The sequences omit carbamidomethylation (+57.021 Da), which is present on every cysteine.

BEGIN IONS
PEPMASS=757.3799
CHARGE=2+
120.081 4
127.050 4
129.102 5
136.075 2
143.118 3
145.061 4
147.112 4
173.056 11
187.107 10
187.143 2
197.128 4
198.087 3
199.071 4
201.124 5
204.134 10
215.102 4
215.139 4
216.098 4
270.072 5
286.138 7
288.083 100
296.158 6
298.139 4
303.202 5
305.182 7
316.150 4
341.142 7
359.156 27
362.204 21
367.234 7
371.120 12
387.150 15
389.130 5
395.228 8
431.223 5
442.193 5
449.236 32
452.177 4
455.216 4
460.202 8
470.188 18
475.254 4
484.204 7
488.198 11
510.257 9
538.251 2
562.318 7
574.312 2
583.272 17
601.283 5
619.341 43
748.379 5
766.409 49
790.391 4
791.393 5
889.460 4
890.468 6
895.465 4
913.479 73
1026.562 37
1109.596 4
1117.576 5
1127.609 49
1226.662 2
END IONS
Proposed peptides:
1) N[Deamidated]GDVTLFFGLSGTGK	0.99
Molecular formula: C68H104N16O23; Calculated mass: 1512.7460 Da; Mass error: -0.5 ppm; Bond coverage: 13 of 14; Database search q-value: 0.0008; Precursor neutral mass: 1512.745 Da; Stretches of unproven order: N1-G2
Peak annotations: 120.081 (immonium F); 129.102 (y1-H2O); 145.061 (a2); 147.112 (y1); 173.056 (b2); 187.107 (y2-NH3); 187.143 (TL-CO internal); 197.128 (TL-H2O internal); 198.087 (GTG-H2O internal); 201.124 (VT internal); 204.134 (y2); 215.102 (DV internal); 215.139 (TL internal); 216.098 (GTG internal); 270.072 (b3-H2O); 288.083 (b3); 298.139 (DVT-H2O internal); 305.182 (y3); 316.150 (DVT internal); 359.156 (a4); 362.204 (y4); 387.150 (b4); 431.223 (y5-H2O); 449.236 (y5); 460.202 (a5); 470.188 (b5-H2O); 488.198 (b5); 562.318 (y6); 583.272 (b6-H2O); 601.283 (b6); 619.341 (y7); 748.379 (parent-H2O++); 766.409 (y8); 895.465 (y9-H2O); 913.479 (y9); 1026.562 (y10); 1109.596 (y11-H2O); 1127.609 (y11)

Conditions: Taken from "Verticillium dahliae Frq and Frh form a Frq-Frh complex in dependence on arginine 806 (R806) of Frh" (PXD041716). The sample analysed here came from Verticillium dahliae JR2. Conditions of this sample: strain: JR2; material: mycelium; medium: simulated xylem medium; time: 2 days; extract: GFP pull-down eluate. Proteolytic enzyme: trypsin. Measured on Q Exactive HF. Charge deconvolution was applied to those fragments whose charge was readable.